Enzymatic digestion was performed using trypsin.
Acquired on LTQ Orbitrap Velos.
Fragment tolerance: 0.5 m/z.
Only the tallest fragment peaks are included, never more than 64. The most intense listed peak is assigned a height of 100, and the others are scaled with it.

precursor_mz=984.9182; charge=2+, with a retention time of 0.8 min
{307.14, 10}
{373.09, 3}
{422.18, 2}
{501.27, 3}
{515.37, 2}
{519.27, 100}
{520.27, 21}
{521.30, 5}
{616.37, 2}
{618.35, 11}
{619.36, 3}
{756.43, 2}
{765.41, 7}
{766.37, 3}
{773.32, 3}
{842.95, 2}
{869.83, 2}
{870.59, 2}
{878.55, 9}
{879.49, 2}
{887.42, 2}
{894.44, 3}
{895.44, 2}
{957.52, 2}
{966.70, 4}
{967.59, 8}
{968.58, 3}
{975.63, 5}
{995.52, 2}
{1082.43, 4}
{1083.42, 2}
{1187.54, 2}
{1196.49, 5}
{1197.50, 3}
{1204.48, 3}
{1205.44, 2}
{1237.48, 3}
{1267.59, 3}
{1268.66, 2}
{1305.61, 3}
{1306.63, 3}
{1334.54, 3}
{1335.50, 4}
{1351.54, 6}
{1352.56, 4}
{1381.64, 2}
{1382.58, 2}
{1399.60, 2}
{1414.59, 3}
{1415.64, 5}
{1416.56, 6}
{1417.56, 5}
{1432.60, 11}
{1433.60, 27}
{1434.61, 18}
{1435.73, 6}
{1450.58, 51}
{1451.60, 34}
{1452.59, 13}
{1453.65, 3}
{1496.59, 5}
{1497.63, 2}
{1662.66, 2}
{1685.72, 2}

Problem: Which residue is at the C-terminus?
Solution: Lysine [K].

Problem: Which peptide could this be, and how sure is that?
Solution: {"NVAGMDNANSTEFVPDC[+57.0215]K": 0.99}

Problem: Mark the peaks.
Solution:
mz,ion
307.14,y2
422.18,y3
501.27,y4-H2O
519.27,y4
520.27,y4+i
618.35,y5
619.36,y5+i
756.43,b8-NH3
765.41,y6
766.37,y6+i
773.32,b8
842.95,y15(2+)
878.55,y16(2+)
887.42,b9
894.44,y7
895.44,y7+i
995.52,y8
1082.43,y9
1083.42,y9+i
1187.54,b12-NH3
1196.49,y10
1197.50,y10+i
1204.48,b12
1205.44,b12+i
1267.59,y11
1268.66,y11+i
1334.54,b13-NH3
1351.54,b13
1352.56,b13+i
1381.64,y12
1382.58,y12+i
1432.60,b14-H2O
1433.60,b14-NH3
1434.61,b14-NH3+i
1450.58,b14
1451.60,b14+i
1496.59,y13
1497.63,y13+i
1662.66,b16

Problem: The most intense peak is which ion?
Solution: m/z 519.27 is identified as y4, representing the last 4 residues (PDCK), charge 1+.